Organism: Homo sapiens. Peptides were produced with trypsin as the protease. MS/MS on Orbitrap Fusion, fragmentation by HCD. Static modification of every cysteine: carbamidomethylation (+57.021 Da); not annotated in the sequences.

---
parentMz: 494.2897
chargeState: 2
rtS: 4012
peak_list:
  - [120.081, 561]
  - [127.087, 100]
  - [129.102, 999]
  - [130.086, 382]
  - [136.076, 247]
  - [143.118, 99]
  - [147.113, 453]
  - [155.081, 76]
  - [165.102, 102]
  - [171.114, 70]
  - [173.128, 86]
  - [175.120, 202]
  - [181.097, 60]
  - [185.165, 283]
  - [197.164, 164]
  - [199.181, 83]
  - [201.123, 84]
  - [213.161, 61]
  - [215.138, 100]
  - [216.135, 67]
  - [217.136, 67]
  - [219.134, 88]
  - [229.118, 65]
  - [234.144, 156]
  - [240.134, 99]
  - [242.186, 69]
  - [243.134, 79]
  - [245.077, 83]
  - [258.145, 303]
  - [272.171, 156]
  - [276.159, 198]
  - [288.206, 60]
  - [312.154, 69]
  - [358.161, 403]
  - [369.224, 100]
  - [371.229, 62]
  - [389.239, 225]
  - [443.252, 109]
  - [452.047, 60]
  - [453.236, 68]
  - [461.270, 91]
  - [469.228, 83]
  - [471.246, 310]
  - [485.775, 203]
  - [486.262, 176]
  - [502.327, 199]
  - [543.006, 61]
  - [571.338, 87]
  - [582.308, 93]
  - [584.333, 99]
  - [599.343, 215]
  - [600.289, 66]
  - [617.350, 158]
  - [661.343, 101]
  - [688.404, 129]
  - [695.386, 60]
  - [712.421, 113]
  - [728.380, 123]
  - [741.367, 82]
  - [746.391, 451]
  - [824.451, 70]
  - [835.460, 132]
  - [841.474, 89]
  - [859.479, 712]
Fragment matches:
| m/z | ion |
|---|---|
| 147.113 | y1 |
| 276.159 | y2 |
| 389.239 | y3 |
| 502.327 | y4 |
| 617.350 | y5 |
| 746.391 | y6 |
| 859.479 | y7 |
| 242.186 | b2 |
| 371.229 | b3 |
| 486.262 | b4 |
| 599.343 | b5 |
| 712.421 | b6 |
| 841.474 | b7 |
| 129.102 | y1-H2O |
| 130.086 | y1-NH3 |
| 258.145 | y2-H2O |
| 728.380 | y6-H2O |
| 469.228 | b4-NH3 |
| 582.308 | b5-NH3 |
| 695.386 | b6-NH3 |
| 824.451 | b7-NH3 |
| 485.775 | p-NH3 2+ |
| 201.123 | internal DL-CO |
| 215.138 | internal LE-CO |
| 229.118 | internal DL |
| 243.134 | internal LE |
| 245.077 | internal ED |
| 358.161 | internal LED |
| 471.246 | internal LEDL |
Best match: KLEDLLEK
ID confidence: confident, 99%
Molecular formula: C44H78N10O15 | Intensity explained: 61% | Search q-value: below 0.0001 | Species: Homo sapiens | Neutral mass: 986.565 Da | Order not fixed by the main ion series: none